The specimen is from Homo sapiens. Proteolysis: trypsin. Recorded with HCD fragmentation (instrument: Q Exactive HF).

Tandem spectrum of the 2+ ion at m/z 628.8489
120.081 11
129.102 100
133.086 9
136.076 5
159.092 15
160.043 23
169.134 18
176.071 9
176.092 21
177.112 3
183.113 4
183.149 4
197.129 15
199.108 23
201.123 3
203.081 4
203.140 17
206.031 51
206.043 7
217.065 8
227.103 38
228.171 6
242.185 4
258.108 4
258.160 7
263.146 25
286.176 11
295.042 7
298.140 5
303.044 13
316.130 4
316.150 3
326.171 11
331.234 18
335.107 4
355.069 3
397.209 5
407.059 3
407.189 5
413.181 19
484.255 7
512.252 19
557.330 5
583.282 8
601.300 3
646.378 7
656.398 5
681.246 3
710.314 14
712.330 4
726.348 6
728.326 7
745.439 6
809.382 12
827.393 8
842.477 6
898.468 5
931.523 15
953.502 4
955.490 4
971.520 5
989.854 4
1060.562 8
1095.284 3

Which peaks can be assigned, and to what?
int PEW (413.18), b4 (512.25), a2 (169.13), y3 (331.23), y2 (203.14), y8 (931.52), b2 (197.13), imm. W (159.09), b7-H2O (809.38), b3 (326.17), b7 (827.39), y9 (1060.56), a4 (484.26), y6 (646.38), int PEWVDT (728.33), b6 (726.35), y7 (745.44), int VDT-H2O (298.14), int VDT (316.15)

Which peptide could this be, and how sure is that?
VPEWVDTVKLA [almost certain, 99%]

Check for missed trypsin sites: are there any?
1 in total, after K9.

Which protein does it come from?
Small ribosomal subunit protein eS19 (RPS19, P39019), residues 30 to 40.

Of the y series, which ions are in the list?
y2, y3, y6, y7, y8 and y9.

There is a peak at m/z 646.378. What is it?
You are looking at y6 at m/z 646.378, which corresponds to the last 6 residues (DTVKLA), charge 1+.